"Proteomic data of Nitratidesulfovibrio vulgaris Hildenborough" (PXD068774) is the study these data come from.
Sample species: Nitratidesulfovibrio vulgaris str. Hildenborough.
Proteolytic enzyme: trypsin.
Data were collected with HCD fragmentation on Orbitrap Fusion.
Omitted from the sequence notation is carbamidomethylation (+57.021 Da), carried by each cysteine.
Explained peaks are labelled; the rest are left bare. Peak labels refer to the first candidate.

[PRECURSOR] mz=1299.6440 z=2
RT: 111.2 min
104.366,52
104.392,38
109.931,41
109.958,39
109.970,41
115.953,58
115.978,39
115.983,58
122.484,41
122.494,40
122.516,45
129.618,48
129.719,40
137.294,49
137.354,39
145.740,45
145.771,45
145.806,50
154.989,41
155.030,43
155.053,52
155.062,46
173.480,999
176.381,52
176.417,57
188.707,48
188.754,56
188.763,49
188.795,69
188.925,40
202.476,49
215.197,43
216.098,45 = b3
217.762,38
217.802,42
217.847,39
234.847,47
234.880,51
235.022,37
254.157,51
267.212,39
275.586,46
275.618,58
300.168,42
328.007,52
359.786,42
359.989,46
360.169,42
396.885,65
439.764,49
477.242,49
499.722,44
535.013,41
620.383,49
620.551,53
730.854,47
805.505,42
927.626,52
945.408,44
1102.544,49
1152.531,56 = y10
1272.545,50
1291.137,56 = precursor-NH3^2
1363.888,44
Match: SGAVAQGLSAINTYLGKNDADDYVR, 0.60; something else, 0.40
Precursor neutral mass: 2597.273 Da